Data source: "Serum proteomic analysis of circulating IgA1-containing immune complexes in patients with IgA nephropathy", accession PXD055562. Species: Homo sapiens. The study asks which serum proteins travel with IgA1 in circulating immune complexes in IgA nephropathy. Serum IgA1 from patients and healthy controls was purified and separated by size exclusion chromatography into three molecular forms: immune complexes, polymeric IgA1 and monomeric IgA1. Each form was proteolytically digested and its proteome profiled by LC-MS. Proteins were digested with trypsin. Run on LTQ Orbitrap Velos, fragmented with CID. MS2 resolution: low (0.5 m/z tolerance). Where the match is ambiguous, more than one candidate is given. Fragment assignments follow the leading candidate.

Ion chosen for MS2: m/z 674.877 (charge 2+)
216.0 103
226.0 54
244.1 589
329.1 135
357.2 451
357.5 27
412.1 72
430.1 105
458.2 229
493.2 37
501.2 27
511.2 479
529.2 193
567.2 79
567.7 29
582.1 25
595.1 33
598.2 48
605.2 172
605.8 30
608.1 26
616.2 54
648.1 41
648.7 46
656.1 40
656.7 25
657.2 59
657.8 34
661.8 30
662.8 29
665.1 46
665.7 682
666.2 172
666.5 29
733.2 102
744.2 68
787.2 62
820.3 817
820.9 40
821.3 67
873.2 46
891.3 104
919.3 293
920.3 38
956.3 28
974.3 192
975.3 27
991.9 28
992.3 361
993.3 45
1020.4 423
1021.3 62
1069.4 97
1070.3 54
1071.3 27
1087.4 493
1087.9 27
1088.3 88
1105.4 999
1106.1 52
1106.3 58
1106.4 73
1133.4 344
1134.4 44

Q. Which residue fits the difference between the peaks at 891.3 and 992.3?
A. For a gap of 101.0, the match is threonine (T), with residue mass 101.0.

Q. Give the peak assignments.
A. b(2) 216.0, y(2)-H2O 226.0, y(2) 244.1, b(3) 329.1, y(3) 357.2, b(4)-H2O 412.1, b(4) 430.1, y(4) 458.2, a(5) 501.2, b(5)-H2O or y(9)(2+) 511.2, b(5) 529.2, y(10)(2+) 567.2, b(6)-H2O 598.2, y(5) 605.2, b(6) 616.2, parent-H2O(2+) 665.7, y(6) 733.2, b(7) 744.2, y(7) 820.3, b(8)-H2O 873.2, b(8) 891.3, y(8) 919.3, y(8) M+1 920.3, b(9)-H2O 974.3, b(9) 992.3, b(9) M+1 993.3, y(9) 1020.4, y(9) M+1 1021.3, b(10)-H2O 1087.4, b(10) 1105.4, y(10) 1133.4, y(10) M+1 1134.4

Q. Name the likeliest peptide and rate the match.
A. SQLTVSQFTLPK (firm, 99%)